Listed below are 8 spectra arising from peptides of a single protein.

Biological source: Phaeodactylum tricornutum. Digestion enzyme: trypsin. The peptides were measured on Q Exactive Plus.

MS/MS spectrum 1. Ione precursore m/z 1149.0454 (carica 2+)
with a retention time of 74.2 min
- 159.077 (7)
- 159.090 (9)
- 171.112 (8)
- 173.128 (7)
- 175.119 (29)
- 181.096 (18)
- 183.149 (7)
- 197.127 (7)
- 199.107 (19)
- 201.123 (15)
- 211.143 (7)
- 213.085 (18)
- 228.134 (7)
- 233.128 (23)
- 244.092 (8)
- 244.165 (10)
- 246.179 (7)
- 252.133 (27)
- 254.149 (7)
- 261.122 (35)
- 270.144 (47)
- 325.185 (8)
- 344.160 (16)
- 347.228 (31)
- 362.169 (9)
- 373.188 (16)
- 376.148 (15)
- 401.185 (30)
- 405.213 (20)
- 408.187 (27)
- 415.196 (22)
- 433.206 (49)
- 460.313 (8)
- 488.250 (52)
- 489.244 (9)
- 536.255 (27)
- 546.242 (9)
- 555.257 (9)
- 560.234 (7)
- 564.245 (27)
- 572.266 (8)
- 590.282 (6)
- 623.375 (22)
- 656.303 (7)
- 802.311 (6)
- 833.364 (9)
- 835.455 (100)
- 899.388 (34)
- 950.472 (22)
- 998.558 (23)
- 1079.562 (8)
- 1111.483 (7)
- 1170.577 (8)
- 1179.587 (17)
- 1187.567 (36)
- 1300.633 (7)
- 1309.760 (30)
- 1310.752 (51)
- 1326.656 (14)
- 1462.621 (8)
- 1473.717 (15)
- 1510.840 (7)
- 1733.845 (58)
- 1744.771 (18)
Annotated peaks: 246.18 y2; 347.23 y3; 460.31 y4; 623.38 y5; 835.46 y7; 950.47 y8; 1179.59 y10; 1326.66 y11; 1473.72 y12; 1733.85 y14; 261.12 b2; 362.17 b3; 433.21 b4; 564.25 b5; 1462.62 b12; 344.16 b3-H2O; 415.20 b4-H2O; 546.24 b5-H2O; 233.13 a2; 405.21 a4; 536.26 a5; 252.13 PTA-H2O internal; 270.14 PTA internal; 376.15 PDY internal; 401.19 PTAM internal; 408.19 PYF internal; 555.26 PYFF internal; 590.28 PDYIT internal; 656.30 PYFFT internal
Interpretation: YPTAMPYFFTQDPDYITVK, near certain

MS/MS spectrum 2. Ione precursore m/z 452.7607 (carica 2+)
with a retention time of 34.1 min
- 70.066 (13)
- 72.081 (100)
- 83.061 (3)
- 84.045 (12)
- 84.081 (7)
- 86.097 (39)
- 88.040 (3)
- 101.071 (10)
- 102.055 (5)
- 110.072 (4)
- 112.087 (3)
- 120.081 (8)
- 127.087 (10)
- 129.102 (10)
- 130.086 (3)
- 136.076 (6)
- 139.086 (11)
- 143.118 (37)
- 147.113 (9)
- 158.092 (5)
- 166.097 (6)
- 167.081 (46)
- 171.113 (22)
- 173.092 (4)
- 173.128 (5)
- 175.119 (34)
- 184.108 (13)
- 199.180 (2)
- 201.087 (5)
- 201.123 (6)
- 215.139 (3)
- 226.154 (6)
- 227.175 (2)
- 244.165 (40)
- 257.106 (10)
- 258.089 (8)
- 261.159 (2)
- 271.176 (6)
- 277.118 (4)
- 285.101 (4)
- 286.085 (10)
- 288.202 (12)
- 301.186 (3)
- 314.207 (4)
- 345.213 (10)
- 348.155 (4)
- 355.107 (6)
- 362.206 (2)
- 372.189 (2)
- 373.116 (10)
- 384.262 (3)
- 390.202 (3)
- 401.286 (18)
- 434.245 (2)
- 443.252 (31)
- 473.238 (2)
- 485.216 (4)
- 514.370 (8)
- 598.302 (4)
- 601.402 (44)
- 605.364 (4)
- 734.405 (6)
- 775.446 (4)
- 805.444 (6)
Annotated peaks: 147.11 y1; 244.17 y2; 345.21 y3; 605.36 y5; 734.41 y6; 805.44 y7; 171.11 b2; 129.10 y1-H2O; 130.09 y1-NH3; 226.15 y2-H2O; 143.12 a2; 173.09 AE-CO internal; 201.09 AE internal; 215.14 LT internal; 261.16 FL internal; 277.12 EF internal; 348.16 AEF internal; 362.21 FLT internal; 372.19 EFL-H2O internal; 390.20 EFL internal; 70.07 imm. P; 72.08 imm. V; 84.05 imm. E-H2O; 84.08 imm. K-NH3; 86.10 imm. L/I; 102.06 imm. E; 120.08 imm. F
Interpretation: VAEFLTPK, near certain

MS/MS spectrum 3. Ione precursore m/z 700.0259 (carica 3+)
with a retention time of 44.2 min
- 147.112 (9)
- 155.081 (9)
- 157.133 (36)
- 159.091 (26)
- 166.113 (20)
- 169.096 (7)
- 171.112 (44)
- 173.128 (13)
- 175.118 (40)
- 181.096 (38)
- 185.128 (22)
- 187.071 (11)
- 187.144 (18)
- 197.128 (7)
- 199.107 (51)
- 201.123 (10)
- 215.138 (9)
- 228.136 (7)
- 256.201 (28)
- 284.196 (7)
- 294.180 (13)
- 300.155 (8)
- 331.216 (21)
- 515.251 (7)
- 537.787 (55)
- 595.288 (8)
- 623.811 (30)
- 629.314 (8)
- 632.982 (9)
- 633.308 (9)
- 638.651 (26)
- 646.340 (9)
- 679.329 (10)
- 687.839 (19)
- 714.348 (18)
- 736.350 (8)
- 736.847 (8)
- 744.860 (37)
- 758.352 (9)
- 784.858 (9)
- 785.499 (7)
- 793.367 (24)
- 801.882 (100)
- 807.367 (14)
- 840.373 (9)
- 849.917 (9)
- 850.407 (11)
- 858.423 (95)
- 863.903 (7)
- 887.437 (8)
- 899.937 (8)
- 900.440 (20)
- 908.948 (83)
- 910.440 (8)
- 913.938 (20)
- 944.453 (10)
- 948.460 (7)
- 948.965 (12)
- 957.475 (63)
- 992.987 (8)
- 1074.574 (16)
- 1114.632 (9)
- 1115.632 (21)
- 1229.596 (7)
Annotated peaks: 175.12 y1; 331.22 y2; 166.11 y2 2+; 646.34 y4; 1074.57 y8; 537.79 y8 2+; 623.81 y10 2+; 687.84 y11 2+; 744.86 y12 2+; 801.88 y13 2+; 858.42 y14 2+; 908.95 y15 2+; 957.48 y16 2+; 638.65 y16 3+; 992.99 y17 2+; 185.13 b2; 629.31 y4-NH3; 758.35 y5-NH3; 944.45 y7-NH3; 1229.60 y10-NH3; 679.33 y11-NH3 2+; 736.35 y12-NH3 2+; 793.37 y13-NH3 2+; 849.92 y14-NH3 2+; 899.94 y15-H2O 2+; 900.44 y15-NH3 2+; 948.46 y16-H2O 2+; 948.97 y16-NH3 2+; 157.13 a2; 169.10 AP internal; 171.11 PT-CO internal; 173.13 IS-CO internal; 181.10 PT-H2O internal; 187.14 TI-CO internal; 197.13 TI-H2O internal; 199.11 PT internal; 201.12 IS internal; 215.14 TI internal; 159.09 imm. W; 736.85 y12-NH3 2+ iso1
Interpretation: IAPTINNQGDISVEWERR, near certain

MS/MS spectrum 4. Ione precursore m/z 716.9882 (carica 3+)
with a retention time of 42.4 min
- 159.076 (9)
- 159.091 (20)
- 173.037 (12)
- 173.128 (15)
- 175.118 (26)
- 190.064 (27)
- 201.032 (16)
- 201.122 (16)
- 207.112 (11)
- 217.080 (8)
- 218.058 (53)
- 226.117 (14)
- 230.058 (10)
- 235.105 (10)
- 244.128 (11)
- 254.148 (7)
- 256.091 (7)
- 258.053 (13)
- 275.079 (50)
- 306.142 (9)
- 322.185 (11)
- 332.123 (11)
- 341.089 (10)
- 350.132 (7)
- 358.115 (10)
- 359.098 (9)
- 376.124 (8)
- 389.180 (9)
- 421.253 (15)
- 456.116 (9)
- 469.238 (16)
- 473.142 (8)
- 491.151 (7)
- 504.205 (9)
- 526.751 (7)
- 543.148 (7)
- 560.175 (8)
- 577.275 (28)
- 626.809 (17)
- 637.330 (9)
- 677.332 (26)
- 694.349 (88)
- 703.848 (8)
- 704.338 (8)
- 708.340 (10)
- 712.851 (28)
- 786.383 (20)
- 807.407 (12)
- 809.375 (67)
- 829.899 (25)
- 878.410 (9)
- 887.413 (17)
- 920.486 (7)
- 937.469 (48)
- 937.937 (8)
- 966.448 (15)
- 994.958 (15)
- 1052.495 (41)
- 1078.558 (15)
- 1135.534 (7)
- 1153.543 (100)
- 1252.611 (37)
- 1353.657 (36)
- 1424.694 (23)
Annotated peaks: 175.12 y1; 322.19 y2; 421.25 y3; 637.33 y5; 694.35 y6; 809.38 y7; 937.47 y8; 469.24 y8 2+; 1052.50 y9; 526.75 y9 2+; 1153.54 y10; 577.28 y10 2+; 1252.61 y11; 626.81 y11 2+; 1353.66 y12; 677.33 y12 2+; 1424.69 y13; 712.85 y13 2+; 786.38 y14 2+; 829.90 y15 2+; 887.41 y16 2+; 937.94 y17 2+; 966.45 y18 2+; 994.96 y19 2+; 218.06 b2; 275.08 b3; 376.12 b4; 491.15 b5; 1135.53 y10-H2O; 703.85 y13-H2O 2+; 704.34 y13-NH3 2+; 878.41 y16-H2O 2+; 358.12 b4-H2O; 473.14 b5-H2O; 560.18 b6-H2O; 190.06 a2; 159.08 GT internal; 173.13 TV-CO internal; 201.12 TV internal; 207.11 SF-CO internal; 217.08 TD internal; 235.11 SF internal; 244.13 DK internal; 306.14 SFA internal; 332.12 DSF-H2O internal; 350.13 DSF internal
Interpretation: C(cam)GGTDSFATVTDKDGSEVFR, near certain

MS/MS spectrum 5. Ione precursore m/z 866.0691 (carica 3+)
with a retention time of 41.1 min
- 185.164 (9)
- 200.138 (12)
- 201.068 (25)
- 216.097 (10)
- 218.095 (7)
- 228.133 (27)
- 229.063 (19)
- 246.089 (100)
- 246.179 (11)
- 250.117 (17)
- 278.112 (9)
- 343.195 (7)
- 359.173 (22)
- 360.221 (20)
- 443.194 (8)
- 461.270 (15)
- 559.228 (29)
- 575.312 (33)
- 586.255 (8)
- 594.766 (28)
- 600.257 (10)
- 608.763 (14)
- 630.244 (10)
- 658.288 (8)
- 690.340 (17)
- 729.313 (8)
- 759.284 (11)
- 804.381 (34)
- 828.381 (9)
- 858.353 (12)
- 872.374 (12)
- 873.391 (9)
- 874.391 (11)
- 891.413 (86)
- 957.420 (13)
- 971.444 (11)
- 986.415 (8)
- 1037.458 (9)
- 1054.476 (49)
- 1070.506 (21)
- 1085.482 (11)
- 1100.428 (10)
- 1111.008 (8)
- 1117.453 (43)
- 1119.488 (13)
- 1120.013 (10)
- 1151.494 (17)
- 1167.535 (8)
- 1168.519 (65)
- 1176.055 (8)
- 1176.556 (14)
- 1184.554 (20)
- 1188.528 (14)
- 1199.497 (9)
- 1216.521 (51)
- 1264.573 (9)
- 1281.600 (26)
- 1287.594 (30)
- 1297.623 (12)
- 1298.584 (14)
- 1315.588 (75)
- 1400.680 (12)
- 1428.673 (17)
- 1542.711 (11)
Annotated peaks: 246.18 y2; 360.22 y3; 461.27 y4; 575.31 y5; 690.34 y6; 804.38 y7; 891.41 y8; 1054.48 y9; 1168.52 y10; 1281.60 y11; 1176.06 y20 2+; 246.09 b2; 359.17 b3; 1117.45 b9; 559.23 b9 2+; 1216.52 b10; 608.76 b10 2+; 1315.59 b11; 1428.67 b12; 1542.71 b13; 343.20 y3-NH3; 874.39 y8-NH3; 1037.46 y9-NH3; 1151.49 y10-NH3; 1264.57 y11-NH3; 1111.01 y19-NH3 2+; 1167.54 y20-NH3 2+; 229.06 b2-NH3; 1100.43 b9-NH3; 1199.50 b10-NH3; 600.26 b10-NH3 2+; 218.10 a2; 1188.53 a10; 1287.59 a11; 1400.68 a12; 200.14 NL-CO internal; 216.10 NT internal; 228.13 NL internal; 250.12 NY-CO internal; 278.11 NY internal; 1176.56 y20 2+ iso1
Interpretation: MNLEENDRDVVINYSNDNTNVK, near certain

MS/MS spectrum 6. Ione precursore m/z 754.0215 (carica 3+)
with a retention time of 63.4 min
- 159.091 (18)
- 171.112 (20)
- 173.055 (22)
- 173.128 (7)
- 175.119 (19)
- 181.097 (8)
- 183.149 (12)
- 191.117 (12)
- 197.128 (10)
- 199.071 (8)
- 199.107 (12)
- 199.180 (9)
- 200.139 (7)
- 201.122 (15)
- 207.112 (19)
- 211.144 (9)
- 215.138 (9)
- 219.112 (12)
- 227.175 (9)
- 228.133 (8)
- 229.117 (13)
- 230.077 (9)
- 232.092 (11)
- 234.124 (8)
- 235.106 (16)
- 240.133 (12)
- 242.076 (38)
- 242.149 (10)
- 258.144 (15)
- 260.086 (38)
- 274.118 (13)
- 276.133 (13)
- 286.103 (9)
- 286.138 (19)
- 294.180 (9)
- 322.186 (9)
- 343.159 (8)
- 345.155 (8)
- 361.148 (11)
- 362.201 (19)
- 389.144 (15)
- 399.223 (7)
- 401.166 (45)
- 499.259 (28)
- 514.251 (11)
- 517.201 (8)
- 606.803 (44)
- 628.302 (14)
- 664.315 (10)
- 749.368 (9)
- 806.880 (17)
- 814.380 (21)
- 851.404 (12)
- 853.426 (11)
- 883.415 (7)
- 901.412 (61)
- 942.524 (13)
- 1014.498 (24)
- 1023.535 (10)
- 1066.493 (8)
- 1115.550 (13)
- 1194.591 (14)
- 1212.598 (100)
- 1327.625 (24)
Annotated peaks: 362.20 y3; 499.26 y4; 628.30 y5; 814.38 y6; 901.41 y7; 1014.50 y8; 1115.55 y9; 1212.60 y10; 606.80 y10 2+; 1327.63 y11; 664.32 y11 2+; 749.37 y13 2+; 806.88 y14 2+; 173.06 b2; 260.09 b3; 258.14 y2-NH3; 1194.59 y10-H2O; 242.08 b3-H2O; 389.14 b4-H2O; 517.20 b6-H2O; 232.09 a3; 171.11 GL internal; 173.13 LS-CO internal; 181.10 PT-H2O internal; 191.12 FA-CO internal; 197.13 TL-H2O internal; 199.11 PT internal; 201.12 LS internal; 207.11 SF-CO internal; 215.14 TL internal; 219.11 FA internal; 229.12 LD internal; 235.11 SF internal; 242.15 AGL internal; 274.12 SW internal; 276.13 FAG internal; 286.14 GLD internal; 343.16 GLDG internal; 399.22 LDGL internal; 401.17 DGLD internal; 159.09 imm. W
Interpretation: DGSFAGLDGLDPTLSWEHSQK, near certain

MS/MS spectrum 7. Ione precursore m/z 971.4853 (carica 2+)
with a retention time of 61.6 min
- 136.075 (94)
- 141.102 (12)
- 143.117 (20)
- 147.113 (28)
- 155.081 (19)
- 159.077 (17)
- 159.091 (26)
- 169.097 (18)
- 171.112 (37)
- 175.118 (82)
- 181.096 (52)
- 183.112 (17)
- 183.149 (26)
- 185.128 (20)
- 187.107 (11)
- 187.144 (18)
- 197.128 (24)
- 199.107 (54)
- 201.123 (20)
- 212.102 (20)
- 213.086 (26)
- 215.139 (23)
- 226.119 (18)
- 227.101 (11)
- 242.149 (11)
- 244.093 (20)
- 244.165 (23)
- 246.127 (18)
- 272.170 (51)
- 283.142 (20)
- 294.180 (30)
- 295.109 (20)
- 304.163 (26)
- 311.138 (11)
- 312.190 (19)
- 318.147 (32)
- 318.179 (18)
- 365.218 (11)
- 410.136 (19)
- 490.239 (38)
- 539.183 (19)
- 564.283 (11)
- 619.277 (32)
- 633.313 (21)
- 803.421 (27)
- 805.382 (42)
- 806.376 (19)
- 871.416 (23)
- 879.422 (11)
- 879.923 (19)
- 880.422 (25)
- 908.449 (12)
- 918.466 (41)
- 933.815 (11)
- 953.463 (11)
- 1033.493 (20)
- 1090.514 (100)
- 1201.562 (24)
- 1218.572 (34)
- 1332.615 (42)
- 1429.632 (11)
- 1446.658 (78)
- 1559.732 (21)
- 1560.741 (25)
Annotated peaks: 175.12 y1; 304.16 y2; 490.24 y3; 619.28 y4; 805.38 y6; 918.47 y7; 1033.49 y8; 1090.51 y9; 1218.57 y10; 1332.62 y11; 1446.66 y12; 1559.73 y13; 879.42 y15 2+; 185.13 b2; 1429.63 y12-NH3; 365.22 b4-H2O; 294.18 PTI-H2O internal; 312.19 PTI internal; 159.09 imm. W; 879.92 y15 2+ iso1; 880.42 y15 2+ iso2; 1560.74 y13 iso1
Interpretation: IAPTINNQGDISVEWER, near certain

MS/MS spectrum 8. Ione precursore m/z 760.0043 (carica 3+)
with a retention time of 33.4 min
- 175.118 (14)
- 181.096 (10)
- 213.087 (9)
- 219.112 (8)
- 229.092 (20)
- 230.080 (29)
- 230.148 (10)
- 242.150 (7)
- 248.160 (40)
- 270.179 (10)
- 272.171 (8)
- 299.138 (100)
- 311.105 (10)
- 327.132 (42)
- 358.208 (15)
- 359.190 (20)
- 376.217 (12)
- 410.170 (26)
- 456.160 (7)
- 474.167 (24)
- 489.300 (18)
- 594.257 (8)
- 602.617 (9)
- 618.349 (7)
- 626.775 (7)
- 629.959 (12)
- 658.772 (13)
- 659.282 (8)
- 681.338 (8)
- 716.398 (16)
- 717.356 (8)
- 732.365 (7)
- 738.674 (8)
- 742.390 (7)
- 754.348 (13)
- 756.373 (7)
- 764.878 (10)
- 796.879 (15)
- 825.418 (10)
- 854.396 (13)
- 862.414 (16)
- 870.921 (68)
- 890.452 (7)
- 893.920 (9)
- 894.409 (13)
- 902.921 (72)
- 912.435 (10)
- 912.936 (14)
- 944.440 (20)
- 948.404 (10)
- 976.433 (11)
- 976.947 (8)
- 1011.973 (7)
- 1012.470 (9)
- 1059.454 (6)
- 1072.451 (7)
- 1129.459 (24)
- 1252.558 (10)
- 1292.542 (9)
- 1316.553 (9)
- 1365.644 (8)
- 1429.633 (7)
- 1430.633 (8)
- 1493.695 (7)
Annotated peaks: 248.16 y2; 376.22 y3; 489.30 y4; 618.35 y5; 732.37 y12 2+; 796.88 y13 2+; 854.40 y14 2+; 902.92 y15 2+; 976.43 y16 2+; 327.13 b2; 474.17 b3; 230.15 y2-H2O; 358.21 y3-H2O; 359.19 y3-NH3; 764.88 y13-CH4SO 2+; 870.92 y15-CH4SO 2+; 893.92 y15-H2O 2+; 894.41 y15-NH3 2+; 944.44 y16-CH4SO 2+; 410.17 b3-CH4SO; 456.16 b3-H2O; 299.14 a2; 213.09 PD internal; 242.15 LQ internal; 311.11 YM(ox) internal
Interpretation: YYM(ox)PDEEDRAM(ox)VQELQTK, near certain

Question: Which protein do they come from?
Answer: Gfo/Idh/MocA-like oxidoreductase N-terminal domain-containing protein (PHATRDRAFT_49287, B7GA38).

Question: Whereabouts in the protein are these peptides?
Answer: DGSFAGLDGLDPTLSWEHSQK (28-48), MNLEENDRDVVINYSNDNTNVK (151-172), IAPTINNQGDISVEWER (194-210), IAPTINNQGDISVEWERR (194-211), CGGTDSFATVTDKDGSEVFR (1070-1089), YYMPDEEDRAMVQELQTK (1090-1107), YPTAMPYFFTQDPDYITVK (1108-1126), VAEFLTPK (1154-1161).

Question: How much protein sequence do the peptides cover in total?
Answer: 11% of the sequence (126 out of 1167 residues).